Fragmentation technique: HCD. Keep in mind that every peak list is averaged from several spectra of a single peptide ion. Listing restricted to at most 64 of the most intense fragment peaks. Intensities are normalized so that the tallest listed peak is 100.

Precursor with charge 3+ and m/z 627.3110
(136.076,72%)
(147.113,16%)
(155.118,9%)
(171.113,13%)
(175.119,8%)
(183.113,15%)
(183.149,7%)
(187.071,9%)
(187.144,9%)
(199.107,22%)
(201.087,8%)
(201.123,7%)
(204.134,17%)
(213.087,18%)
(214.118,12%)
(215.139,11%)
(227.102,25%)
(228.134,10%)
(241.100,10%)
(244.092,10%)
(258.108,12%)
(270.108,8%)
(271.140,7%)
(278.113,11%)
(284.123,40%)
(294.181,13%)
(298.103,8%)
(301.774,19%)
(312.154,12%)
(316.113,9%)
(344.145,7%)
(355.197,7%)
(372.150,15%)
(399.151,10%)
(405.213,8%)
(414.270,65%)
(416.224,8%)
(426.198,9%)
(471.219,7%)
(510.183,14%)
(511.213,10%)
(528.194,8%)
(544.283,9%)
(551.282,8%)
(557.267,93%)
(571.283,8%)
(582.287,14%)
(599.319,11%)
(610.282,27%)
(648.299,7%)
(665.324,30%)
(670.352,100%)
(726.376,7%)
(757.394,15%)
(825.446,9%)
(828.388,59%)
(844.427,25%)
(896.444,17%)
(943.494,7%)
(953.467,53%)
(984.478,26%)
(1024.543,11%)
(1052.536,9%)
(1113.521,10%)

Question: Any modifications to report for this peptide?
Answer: No, none.

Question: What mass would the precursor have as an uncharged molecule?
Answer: Mass (neutral) 1878.911 Da, computed as (m/z − 1.00728) × 3.

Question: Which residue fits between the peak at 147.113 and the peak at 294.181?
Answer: Here the gap is 147.068, a match for phenylalanine (F) with its residue mass of 147.068.

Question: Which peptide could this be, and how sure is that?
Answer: VARDDLPEGVYNEQFK - firm

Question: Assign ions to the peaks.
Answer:
b6: 670.352
b5: 557.267
imm. Y: 136.076
y6: 828.388
b9: 953.467
int. PEG: 284.123
y5: 665.324
y8: 984.478
int. PE: 227.102
int. PE-CO: 199.107
b8: 896.444
y1: 147.113
int. NEQ: 372.150
b2: 171.113
y2: 294.181
int. EQ: 258.108
a10: 1024.543
int. YN: 278.113
int. NE: 244.092
y9: 1113.521
b10: 1052.536
int. EG: 187.071
y3-NH3: 405.213
y4: 551.282
int. DDL: 344.145
y5-NH3: 648.299

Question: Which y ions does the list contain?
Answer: y1, y2, y4, y5, y6, y8 and y9.

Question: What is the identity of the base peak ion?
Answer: What appears at m/z 670.352 is b6, namely the first 6 residues (VARDDL), charge 1+.

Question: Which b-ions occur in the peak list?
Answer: b2, b5, b6, b8, b9 and b10.

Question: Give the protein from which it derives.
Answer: Lysine--tRNA ligase (lysS, P0A8N3), residues 99 to 114.